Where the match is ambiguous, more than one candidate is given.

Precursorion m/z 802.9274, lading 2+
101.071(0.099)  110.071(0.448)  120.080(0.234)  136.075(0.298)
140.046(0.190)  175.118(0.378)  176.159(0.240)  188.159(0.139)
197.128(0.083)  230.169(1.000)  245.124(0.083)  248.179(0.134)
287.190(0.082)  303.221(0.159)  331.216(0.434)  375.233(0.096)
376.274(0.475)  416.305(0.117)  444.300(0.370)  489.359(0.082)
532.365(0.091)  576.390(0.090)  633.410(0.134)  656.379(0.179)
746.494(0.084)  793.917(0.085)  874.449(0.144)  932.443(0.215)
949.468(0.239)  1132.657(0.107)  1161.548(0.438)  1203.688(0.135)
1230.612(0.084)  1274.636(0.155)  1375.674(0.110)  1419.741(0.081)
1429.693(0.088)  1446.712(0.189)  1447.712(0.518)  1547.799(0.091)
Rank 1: [+229.1629]-TLPDW[+31.9898]LNELSR
Chance of being right: 0.90
Mods: a TMT 6/10/11-plex tag on the N-terminus and dioxidation on W5
Formula: C68[13C]4H114N17[15N]O23
Theoretical neutral mass: 1603.8409 Da
Intensity explained: 50%
Bond coverage: 6 of 10
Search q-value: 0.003
From protein: Myotubularin phosphatase domain-containing protein (NEMVEDRAFT_v1g189208, A7SFD9)
Measured neutral mass: 1603.840 Da
Stretches of unproven order: P3-D4, L6-E8, L9-S10
Explained peaks: 230.169 is cleaved tag; 1161.548 is y9; 331.216 is b1; 175.118 is y1; 444.300 is b2; 949.468 is y7; 932.443 is y7-NH3; 656.379 is b4; 303.221 is a1; 1274.636 is y10; 874.449 is b5; 416.305 is a2; 375.233 is y3; 793.917 is parent-H2O++; 1230.612 is b8; 245.124 is y2-NH3

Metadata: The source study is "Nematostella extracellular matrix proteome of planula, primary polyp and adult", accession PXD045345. Species of origin: Nematostella vectensis. The sample: material: decellularized mesoglea (extracellular matrix). Peptides were produced with trypsin as the protease. The measurements were made on Q Exactive.